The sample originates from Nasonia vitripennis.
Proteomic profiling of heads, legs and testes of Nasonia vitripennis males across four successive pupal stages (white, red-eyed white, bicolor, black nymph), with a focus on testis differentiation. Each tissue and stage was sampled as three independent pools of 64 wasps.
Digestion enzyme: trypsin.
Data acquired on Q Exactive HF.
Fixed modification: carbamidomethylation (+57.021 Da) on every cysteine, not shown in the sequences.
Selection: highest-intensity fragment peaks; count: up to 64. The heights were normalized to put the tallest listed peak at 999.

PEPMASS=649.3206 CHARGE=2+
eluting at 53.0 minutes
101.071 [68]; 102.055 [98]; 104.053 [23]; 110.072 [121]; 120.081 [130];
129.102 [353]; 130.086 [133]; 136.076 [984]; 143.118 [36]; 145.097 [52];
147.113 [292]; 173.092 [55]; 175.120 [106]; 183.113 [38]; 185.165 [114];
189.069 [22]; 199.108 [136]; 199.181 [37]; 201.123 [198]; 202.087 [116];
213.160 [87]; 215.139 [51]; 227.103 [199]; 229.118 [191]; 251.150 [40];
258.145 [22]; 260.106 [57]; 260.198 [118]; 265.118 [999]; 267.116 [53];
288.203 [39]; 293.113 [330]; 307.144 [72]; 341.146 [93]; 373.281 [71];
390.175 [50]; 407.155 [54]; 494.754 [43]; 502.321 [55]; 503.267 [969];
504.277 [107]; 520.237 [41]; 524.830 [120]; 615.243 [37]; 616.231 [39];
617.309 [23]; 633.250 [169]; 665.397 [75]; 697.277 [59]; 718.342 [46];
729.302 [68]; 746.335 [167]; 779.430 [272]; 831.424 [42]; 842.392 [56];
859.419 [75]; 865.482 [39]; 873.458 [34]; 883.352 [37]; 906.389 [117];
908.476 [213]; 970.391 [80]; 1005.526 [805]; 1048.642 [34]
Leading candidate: YEPENYELLK
Confidence in the match: 99%
Other candidates: none in contention
Modified residues: none
Molecular formula: C60H88N12O20
Precursor error: +2.2 ppm
Matched intensity: 71%
Cleavages seen: 8 of 9
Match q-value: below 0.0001
Protein match: Sidoreflexin (100113883, A0A7M7HAM0)
Taxon: Nasonia vitripennis
Order taken from the database: Y1-E2
Marked peaks:
101.071 [68] "unassigned"; 102.055 [98] "immonium E"; 104.053 [23] "unassigned"; 110.072 [121] "unassigned"; 120.081 [130] "unassigned";
129.102 [353] "y1-H2O"; 130.086 [133] "y1-NH3"; 136.076 [984] "immonium Y"; 143.118 [36] "unassigned"; 145.097 [52] "unassigned";
147.113 [292] "y1"; 173.092 [55] "unassigned"; 175.120 [106] "unassigned"; 183.113 [38] "unassigned"; 185.165 [114] "unassigned";
189.069 [22] "unassigned"; 199.108 [136] "int(EP-CO)"; 199.181 [37] "unassigned"; 201.123 [198] "unassigned"; 202.087 [116] "unassigned";
213.160 [87] "unassigned"; 215.139 [51] "unassigned"; 227.103 [199] "int(EP)"; 229.118 [191] "unassigned"; 251.150 [40] "unassigned";
258.145 [22] "unassigned"; 260.106 [57] "unassigned"; 260.198 [118] "y2"; 265.118 [999] "a2"; 267.116 [53] "unassigned";
288.203 [39] "unassigned"; 293.113 [330] "b2"; 307.144 [72] "unassigned"; 341.146 [93] "int(PEN)"; 373.281 [71] "y3";
390.175 [50] "unassigned"; 407.155 [54] "int(ENY)"; 494.754 [43] "y8-NH3++"; 502.321 [55] "y4"; 503.267 [969] "y8++";
504.277 [107] "unassigned"; 520.237 [41] "int(NYEL)"; 524.830 [120] "unassigned"; 615.243 [37] "b5-H2O"; 616.231 [39] "b5-NH3";
617.309 [23] "unassigned"; 633.250 [169] "b5"; 665.397 [75] "unassigned"; 697.277 [59] "unassigned"; 718.342 [46] "unassigned";
729.302 [68] "unassigned"; 746.335 [167] "int(PENYEL)"; 779.430 [272] "y6"; 831.424 [42] "unassigned"; 842.392 [56] "unassigned";
859.419 [75] "unassigned"; 865.482 [39] "unassigned"; 873.458 [34] "unassigned"; 883.352 [37] "unassigned"; 906.389 [117] "unassigned";
908.476 [213] "y7"; 970.391 [80] "unassigned"; 1005.526 [805] "y8"; 1048.642 [34] "unassigned"